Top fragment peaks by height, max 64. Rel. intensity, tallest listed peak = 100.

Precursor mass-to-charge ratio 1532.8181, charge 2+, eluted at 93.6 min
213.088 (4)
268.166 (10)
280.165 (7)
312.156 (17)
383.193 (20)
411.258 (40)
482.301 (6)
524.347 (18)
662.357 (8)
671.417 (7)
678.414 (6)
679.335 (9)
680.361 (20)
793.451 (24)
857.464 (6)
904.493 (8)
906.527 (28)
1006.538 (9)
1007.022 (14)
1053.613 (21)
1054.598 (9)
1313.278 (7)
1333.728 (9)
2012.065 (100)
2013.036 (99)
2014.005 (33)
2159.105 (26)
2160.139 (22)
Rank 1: DPVAPTVLIFPPAADQVATGTVTIVC(cam)VANK
Reliability: probable, 90%
Modified residues: carbamidomethylation on C26
Molecular formula: C138H226N34O42S
Calculated mass: 3063.6315 Da
Share of listed intensity explained: 63%
Backbone bonds with an ion: 9 of 29
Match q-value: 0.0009
Precursor neutral mass: 3063.622 Da
Order not shown by the fragments: D1-P2, P5-V7, P11-V17, A18-V22, T23-K30
Identified fragments: 213.088 = b2 | 268.166 = int. PVA | 312.156 = b3 | 383.193 = b4 | 411.258 = int. PTVL | 524.347 = int. PTVLI | 662.357 = b7-H2O | 671.417 = int. PTVLIF | 680.361 = b7 | 793.451 = b8 | 904.493 = y8 | 906.527 = b9 | 1006.538 = y20(2+) | 1053.613 = b10 | 1333.728 = y13 | 2012.065 = y20 | 2159.105 = y21

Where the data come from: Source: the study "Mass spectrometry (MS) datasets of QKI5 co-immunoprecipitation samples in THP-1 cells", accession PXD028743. This sample is of Homo sapiens origin. Protease used: trypsin. The fragmentation method was HCD, and the measurements were made on Q Exactive.